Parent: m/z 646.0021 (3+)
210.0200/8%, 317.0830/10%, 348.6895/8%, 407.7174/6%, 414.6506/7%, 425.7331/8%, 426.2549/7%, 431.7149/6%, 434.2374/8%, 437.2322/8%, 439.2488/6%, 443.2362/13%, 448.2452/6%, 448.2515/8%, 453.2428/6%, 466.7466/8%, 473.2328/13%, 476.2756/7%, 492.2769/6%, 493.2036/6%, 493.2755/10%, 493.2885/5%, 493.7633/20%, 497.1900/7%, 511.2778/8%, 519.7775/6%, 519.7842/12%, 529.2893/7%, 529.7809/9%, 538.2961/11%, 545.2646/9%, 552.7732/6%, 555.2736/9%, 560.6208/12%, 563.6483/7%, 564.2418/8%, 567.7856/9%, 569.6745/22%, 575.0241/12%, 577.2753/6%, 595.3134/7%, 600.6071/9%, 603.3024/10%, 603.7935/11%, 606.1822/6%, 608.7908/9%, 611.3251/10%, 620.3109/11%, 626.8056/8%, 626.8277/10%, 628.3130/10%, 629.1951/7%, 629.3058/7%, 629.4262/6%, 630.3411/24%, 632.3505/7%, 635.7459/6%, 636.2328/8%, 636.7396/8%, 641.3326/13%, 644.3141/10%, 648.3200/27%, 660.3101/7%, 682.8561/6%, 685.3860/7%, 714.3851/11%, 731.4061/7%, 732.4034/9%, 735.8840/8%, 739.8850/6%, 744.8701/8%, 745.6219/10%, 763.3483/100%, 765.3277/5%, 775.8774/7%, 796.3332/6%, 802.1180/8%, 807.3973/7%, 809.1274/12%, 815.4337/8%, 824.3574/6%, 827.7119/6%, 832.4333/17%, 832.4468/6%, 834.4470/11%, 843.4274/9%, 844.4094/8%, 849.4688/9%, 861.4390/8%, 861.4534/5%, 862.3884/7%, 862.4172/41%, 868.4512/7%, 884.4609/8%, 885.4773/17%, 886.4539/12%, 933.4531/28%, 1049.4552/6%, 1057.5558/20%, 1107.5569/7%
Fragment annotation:
- b8-H2O++, 407.7174
- y8++, 431.7149
- y4, 448.2452
- b9-H2O++, 493.2755
- b9-NH3++, 493.7633
- b5-H2O, 511.2778
- b5, 529.2893
- y10++, 552.7732
- y5, 577.2753
- y11++, 603.3024
- b6, 630.3411
- y6, 648.3200
- b7, 731.4061
- b14-H2O++, 735.8840
- b14++, 744.8701
- y7, 763.3483
- b8, 832.4468
- y8-H2O, 844.4094
- y16++, 861.4390
- y8, 862.4172
- b17-H2O++, 886.4539
- y9, 933.4531
- b10-NH3, 1057.5558
Peptide candidates:
  TLKGETTTK(carb)AVDAETAEK: good
Modifications: carbamylation on K9
Formula: C80H138N22O33
Share of listed intensity explained: 36%
Cleavages seen: 11 of 17
Taxon: Streptococcus sp.
Measured neutral mass: 1934.984 Da
Order not shown by the fragments: T1-L2, K3-E5, T15-K18

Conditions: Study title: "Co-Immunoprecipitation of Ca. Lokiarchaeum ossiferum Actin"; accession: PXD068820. Sample: Candidatus Lokiarchaeum ossiferum. Mild formaldehyde crosslinking, detergent lysis, anti-Lokiactin or IgG magnetic-bead IP; on-bead LysC/trypsin digestion, C18 StageTips; nanoLC (Aurora C18, 60 min gradient) on timsTOF HT in DDA-PASEF mode; FragPipe label-free quantification. Conditions of this sample: material: formaldehyde-crosslinked cell lysate; treatment: anti-Lokiactin antibody pull-down; extract: immunoprecipitation, on-bead digest. Digestion: trypsin. The instrument was timsTOF HT.